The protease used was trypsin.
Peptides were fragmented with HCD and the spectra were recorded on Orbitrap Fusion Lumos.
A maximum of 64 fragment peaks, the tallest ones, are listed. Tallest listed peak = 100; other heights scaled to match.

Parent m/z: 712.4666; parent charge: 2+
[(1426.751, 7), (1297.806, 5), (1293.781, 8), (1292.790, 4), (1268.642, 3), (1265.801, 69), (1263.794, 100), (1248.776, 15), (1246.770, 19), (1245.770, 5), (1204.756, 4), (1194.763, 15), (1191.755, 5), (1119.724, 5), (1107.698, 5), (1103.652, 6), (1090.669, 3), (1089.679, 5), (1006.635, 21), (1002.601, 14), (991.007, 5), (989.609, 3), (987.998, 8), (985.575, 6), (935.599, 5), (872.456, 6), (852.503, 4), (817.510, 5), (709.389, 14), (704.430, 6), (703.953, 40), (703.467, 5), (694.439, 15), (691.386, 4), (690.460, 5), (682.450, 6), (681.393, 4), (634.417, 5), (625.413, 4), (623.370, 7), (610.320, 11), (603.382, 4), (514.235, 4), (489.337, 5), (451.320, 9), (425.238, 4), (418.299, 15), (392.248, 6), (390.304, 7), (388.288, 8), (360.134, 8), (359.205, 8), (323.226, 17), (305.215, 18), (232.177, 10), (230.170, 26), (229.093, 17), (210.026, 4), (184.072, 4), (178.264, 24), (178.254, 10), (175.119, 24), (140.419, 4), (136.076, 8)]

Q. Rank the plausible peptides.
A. {"(+304.21)-LANTLK(+304.21)R": "high, 99%"}

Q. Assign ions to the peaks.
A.
703.953 precursor-17^2
175.119 y(1)
1006.635 y(6)
305.215 tag ion
418.299 b(1)
390.304 a(1)
704.430 b(4)
703.467 precursor-18^2
817.510 b(5)
935.599 y(5)
489.337 b(2)
625.413 b(6)^2
603.382 b(3)
989.609 y(6)-17

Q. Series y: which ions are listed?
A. y1, y5 and y6.

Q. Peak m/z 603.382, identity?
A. Peak at m/z 603.382, assigned b(3): the first 3 residues (LAN), charge 1+.

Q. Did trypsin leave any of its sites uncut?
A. Missed cleavage count: 1; located after K6.